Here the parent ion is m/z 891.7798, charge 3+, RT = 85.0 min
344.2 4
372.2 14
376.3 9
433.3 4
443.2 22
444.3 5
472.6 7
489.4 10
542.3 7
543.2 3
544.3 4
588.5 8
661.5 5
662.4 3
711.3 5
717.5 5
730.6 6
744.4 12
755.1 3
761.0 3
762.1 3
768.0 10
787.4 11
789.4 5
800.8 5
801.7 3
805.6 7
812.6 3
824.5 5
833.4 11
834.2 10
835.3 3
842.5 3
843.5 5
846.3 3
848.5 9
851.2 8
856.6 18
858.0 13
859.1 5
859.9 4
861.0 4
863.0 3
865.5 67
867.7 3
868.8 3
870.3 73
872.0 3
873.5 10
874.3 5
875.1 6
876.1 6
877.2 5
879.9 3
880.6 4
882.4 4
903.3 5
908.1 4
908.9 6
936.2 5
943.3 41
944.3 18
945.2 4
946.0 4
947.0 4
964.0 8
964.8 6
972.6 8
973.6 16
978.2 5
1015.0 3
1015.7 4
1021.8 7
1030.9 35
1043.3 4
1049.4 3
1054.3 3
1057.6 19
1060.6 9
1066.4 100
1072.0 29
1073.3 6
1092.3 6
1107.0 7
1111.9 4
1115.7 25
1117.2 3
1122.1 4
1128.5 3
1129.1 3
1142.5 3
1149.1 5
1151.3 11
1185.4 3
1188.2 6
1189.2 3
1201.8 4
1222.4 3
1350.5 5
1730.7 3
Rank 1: QMIAVADENQNHHLEPEEVLK[TMT6plex]
Confidence: 90%
Modifications: a TMT 6/10/11-plex tag on K21
Calculated monoisotopic mass: 2672.3431 Da
Precursor mass error: -9.5 ppm
Explained intensity: 42%
Backbone bonds with an ion: 12 of 20
Organism: Homo sapiens
Order taken from the database: Q1-I3, D7-N9, N11-E15
Matched peaks: {"376.3": "y(1)", "489.4": "y(2)", "588.5": "y(3)", "717.5": "y(4)", "744.4": "y(17) 3+ or b(13) 2+", "768.0": "y(18) 3+", "787.4": "y(11) 2+", "846.3": "y(5)", "851.2": "y(12) 2+", "865.5": "b(15) 2+", "943.3": "y(6)", "944.3": "y(6) 13C", "964.0": "y(14)-H2O 2+", "972.6": "y(14) 2+ or b(9)", "1030.9": "y(15) 2+", "1066.4": "y(16) 2+", "1115.7": "y(17) 2+", "1151.3": "y(18) 2+", "1730.7": "b(15)"}

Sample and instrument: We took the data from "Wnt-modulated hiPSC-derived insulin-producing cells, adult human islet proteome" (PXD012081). organism=Homo sapiens. Recorded for this sample: run type: fraction series; material: hiPSC-derived pancreatic endocrine cells and adult pancreatic islets (mixed in TMT pool); extract: basic pH reversed-phase peptide fraction. Enzymatic digestion was performed using trypsin. The peptide ions were fragmented by CID; the mass spectrometer was Orbitrap Fusion. Fragment masses are of low resolution, good to about 0.5 m/z.